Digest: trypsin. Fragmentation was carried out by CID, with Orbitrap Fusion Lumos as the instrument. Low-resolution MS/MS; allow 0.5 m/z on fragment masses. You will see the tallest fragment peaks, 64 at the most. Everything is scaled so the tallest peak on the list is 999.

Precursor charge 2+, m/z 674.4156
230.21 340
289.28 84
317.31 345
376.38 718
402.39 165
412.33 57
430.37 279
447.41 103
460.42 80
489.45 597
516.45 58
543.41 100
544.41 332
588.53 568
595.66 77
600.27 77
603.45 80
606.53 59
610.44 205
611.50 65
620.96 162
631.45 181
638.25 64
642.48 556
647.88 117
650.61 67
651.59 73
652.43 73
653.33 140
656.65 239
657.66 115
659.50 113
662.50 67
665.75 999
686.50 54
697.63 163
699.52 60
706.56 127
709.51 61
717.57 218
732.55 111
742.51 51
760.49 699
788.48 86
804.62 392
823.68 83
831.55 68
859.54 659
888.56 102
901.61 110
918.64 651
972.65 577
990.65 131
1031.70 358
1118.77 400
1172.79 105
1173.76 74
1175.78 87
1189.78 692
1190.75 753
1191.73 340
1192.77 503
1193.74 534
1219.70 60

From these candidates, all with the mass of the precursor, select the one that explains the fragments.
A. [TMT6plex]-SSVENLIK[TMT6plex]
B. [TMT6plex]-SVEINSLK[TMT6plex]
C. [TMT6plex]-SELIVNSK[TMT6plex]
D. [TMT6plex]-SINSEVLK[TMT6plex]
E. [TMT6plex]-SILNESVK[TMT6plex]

Candidate D.

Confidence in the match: 99%
Explained peaks: y1 = 376.38; y2 = 489.45; y3 = 588.53; y4 = 717.57; y5 = 804.62; y6 = 918.64; y7 = 1031.70; b1 = 317.31; b2 = 430.37; b3 = 544.41; b4 = 631.45; b5 = 760.49; b6 = 859.54; b7 = 972.65; y4-H2O = 699.52; y6-NH3 = 901.61; b2-H2O = 412.33; b5-H2O = 742.51; a1 = 289.28; a2 = 402.39; a4 = 603.45; a6 = 831.55; precursor-H2O^2+ = 665.75